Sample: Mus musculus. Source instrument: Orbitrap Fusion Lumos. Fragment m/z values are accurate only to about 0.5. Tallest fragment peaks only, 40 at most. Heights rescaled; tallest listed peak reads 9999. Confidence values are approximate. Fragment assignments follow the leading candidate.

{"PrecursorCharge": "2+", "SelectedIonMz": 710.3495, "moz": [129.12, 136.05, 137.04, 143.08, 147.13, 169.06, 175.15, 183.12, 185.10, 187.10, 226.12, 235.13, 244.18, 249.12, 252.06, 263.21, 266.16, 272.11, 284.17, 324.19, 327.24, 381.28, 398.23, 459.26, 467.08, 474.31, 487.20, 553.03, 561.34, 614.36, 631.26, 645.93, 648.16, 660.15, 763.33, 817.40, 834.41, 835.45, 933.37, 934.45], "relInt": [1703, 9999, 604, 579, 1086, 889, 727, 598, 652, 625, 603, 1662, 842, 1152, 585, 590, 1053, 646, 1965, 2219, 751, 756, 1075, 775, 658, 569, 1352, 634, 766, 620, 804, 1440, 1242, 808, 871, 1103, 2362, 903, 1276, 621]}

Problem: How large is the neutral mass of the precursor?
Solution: The value is 1418.684 Da, the product of (m/z − 1.00728) and 2.

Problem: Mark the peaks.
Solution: {"147.13": "y1+ +K", "284.17": "y2+ +H", "398.23": "y3+ +N", "561.34": "y4+ +Y", "648.16": "y5+ +S", "763.33": "y6+ +D", "834.41": "y7+ +A", "933.37": "y8+ +V", "324.19": "b3+ +[-17.0265]-QVL", "487.20": "b4+ +Y", "129.12": "y1-H2O+", "266.16": "y2-H2O+", "381.28": "y3-NH3+", "631.26": "y5-NH3+", "817.40": "y7-NH3+", "645.93": "y11-H2O++", "183.12": "a2+", "459.26": "a4+", "136.05": "immonium Y", "835.45": "y7+ 13C", "934.45": "y8+ 13C"}

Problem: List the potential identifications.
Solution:
- [-17.0265]-QVLYVADSYNHK | very high, 99%

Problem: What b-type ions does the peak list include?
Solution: b3 and b4.

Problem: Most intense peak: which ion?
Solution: That's immonium Y at m/z 136.05, in other words the immonium ion of tyrosine.

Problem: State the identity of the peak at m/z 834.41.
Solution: Peak at m/z 834.41, assigned y7+: the last 7 residues (ADSYNHK), charge 1+.

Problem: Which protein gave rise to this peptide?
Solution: NHL repeat-containing protein 2 (Nhlrc2, Q8BZW8), residues 487 to 498.